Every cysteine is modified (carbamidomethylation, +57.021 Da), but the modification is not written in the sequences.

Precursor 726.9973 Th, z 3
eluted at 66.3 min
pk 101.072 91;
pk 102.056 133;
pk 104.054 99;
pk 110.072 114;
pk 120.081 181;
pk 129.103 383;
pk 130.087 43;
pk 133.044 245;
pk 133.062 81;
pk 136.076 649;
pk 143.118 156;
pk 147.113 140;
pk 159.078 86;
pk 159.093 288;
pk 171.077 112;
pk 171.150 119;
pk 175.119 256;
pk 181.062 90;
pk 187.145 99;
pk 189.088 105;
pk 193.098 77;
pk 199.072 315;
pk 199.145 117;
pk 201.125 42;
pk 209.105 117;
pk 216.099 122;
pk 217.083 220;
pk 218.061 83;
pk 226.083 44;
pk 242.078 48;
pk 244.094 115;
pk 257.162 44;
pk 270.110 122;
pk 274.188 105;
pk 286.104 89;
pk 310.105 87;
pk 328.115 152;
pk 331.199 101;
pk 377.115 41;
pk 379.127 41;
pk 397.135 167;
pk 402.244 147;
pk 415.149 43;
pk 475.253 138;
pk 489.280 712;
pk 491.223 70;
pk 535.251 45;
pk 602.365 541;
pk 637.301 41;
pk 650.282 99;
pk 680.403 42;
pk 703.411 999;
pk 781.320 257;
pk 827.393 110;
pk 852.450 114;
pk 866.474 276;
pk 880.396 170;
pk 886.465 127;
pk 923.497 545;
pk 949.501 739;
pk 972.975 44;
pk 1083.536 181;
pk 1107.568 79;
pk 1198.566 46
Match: NEKYDMVTDCGYTISQVR
How sure: 99%
Not ruled out: nothing close
Modified residues: only the fixed ones
Elemental formula: C91H143N25O33S2
Monoisotopic mass: 2177.9722 Da
Mass error: -1.0 ppm
Protein's organism: Homo sapiens
Measured neutral mass: 2177.970 Da
Residues the ladder does not order: N1-E2, K3-Y4
Labelled peaks:
immonium Q 101.072
immonium E 102.056
immonium M 104.054
immonium C(cam) 133.044
immonium Y 136.076
y1 175.119
VT internal 201.125
a2 216.099
CG internal 218.061
b2-H2O 226.083
b2 244.094
y2-NH3 257.162
y2 274.188
TDC internal 377.115
y3 402.244
y4 489.280
b8++ 491.223
b4 535.251
y5 602.365
b5 650.282
y6 703.411
b6 781.320
y7 866.474
b7 880.396
y8 923.497
y9 1083.536
y10 1198.566
Probable co-eluting peptide: ESESAPGDFSLSVK (2+), giving y1 147.113, b2 217.083, y6 680.403, y8 852.450, y9 949.501, y11 1107.568

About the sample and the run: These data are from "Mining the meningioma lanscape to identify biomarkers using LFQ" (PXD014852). The sample was taken from Homo sapiens. The sample: material: brain tumor tissue; clinical group: meningioma. Peptides were produced with trypsin as the protease. Note that the data were acquired on Q Exactive with HCD fragmentation.